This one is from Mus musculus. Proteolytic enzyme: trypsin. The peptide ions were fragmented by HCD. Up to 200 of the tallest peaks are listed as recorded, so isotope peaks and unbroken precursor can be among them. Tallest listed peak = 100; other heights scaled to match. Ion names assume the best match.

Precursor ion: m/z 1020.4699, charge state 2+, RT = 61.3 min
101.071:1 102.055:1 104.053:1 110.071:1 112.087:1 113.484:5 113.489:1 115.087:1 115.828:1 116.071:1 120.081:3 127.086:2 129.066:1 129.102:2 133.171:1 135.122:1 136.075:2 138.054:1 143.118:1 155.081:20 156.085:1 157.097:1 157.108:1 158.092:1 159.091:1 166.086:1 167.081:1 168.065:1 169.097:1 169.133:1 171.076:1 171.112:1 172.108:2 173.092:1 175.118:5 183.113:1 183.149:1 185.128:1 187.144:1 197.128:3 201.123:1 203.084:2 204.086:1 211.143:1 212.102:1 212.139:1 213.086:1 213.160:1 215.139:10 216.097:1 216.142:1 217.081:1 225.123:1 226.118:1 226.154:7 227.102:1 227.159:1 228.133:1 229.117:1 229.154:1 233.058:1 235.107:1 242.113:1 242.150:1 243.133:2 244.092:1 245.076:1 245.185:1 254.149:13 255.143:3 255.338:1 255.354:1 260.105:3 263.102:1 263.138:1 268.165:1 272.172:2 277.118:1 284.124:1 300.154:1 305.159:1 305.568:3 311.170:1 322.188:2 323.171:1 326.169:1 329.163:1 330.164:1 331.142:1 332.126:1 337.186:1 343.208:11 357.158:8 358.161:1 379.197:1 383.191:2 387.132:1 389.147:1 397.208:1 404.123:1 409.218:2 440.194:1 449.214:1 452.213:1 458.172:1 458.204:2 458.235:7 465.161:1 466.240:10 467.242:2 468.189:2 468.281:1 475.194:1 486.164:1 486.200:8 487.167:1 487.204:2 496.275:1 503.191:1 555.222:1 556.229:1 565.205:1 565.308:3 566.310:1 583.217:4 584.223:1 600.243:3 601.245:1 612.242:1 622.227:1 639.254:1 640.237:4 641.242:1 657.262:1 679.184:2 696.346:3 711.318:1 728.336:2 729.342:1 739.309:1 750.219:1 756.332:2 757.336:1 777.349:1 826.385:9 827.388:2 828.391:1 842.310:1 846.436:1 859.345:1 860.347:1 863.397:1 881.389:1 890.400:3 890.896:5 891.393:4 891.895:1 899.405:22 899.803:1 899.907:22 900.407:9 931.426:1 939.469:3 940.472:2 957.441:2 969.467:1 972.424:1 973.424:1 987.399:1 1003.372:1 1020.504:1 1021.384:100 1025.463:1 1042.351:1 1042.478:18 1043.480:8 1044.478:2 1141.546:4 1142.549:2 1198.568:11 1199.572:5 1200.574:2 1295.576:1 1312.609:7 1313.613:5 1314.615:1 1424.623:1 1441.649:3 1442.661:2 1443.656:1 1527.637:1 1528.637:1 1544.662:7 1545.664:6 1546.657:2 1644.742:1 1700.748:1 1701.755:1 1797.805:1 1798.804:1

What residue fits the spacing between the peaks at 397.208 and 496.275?
Between the peaks lies a gap of 99.067, matching valine (V), for which the residue mass is 99.068.

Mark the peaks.
ion	m/z
y1 +R	175.118
y2 +F	322.188
y3 +S	409.218
y4 +G	466.240
y5 +V	565.308
y7 +NM(+15.99)	826.385
y8 +I	939.469
y9 +C	1042.478
y10 +V	1141.546
y11 +G	1198.568
y12 +N	1312.609
y13 +E	1441.649
y14 +C	1544.662
y16 +GV	1700.748
y17 +P	1797.805
b2 +EI	243.133
b4 +PG	397.208
b5 +V	496.275
y1-18	157.108
y1-17	158.092
y2-17	305.159
y4-17	449.214
y12-17	1295.576
y13-17	1424.623
y14-17	1527.637
y17-18^2+	890.400
y17-17^2+	890.896
b2-18	225.123
b4-18	379.197
a1	102.055
a2	215.139
a5	468.281
PG-28 internal	127.086
GV-28 internal	129.102
PG internal	155.081
GV internal	157.097
IP-28 internal	183.149
VC internal	203.084
IP internal	211.143
EN-28 internal	216.097
IN internal	228.133
CE internal	233.058
SF internal	235.107
EN internal	244.092
PGV internal	254.149
GVC internal	260.105
IPG internal	268.165
CIN internal	331.142
VCE internal	332.126
PGVC internal	357.158
GVCE internal	389.147
CENG internal	404.123
PGVCE internal	486.200
PGVCEN internal	600.243
imm. M	104.053
imm. R-17	112.087
imm. F	120.081
PG internal 13C	156.085
a2 13C	216.142
PGVC internal 13C	358.161
y4 13C	467.242
PGVCE internal 13C	487.204
y5 13C	566.310
PGVCEN internal 13C	601.245
y7 13C	827.388
y7 13C2	828.391
y17-17^2+ 13C	891.393
y17-17^2+ 13C2	891.895
y8 13C	940.472
y9 13C	1043.480
y9 13C2	1044.478
y10 13C	1142.549
y11 13C	1199.572
y11 13C2	1200.574
y12 13C	1313.613
y12 13C2	1314.615
y13 13C	1442.661
y13 13C2	1443.656
y14-17 13C	1528.637
y14 13C	1545.664
y14 13C2	1546.657
y16 13C	1701.755
y17 13C	1798.804

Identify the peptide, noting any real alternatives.
EIPGVCENGVCINM(+15.99)VGSFR
Probability: 0.99

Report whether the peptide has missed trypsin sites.
None.

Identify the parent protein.
Fibrillin-1 (Fbn1, Q61554), residues 1774 to 1792.

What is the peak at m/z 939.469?
The ion y8 accounts for m/z 939.469: the last 8 residues (INMVGSFR), charge 1+.

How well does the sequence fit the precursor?
The calculated value is m/z 1020.4710, and the resulting error is -1.1 ppm.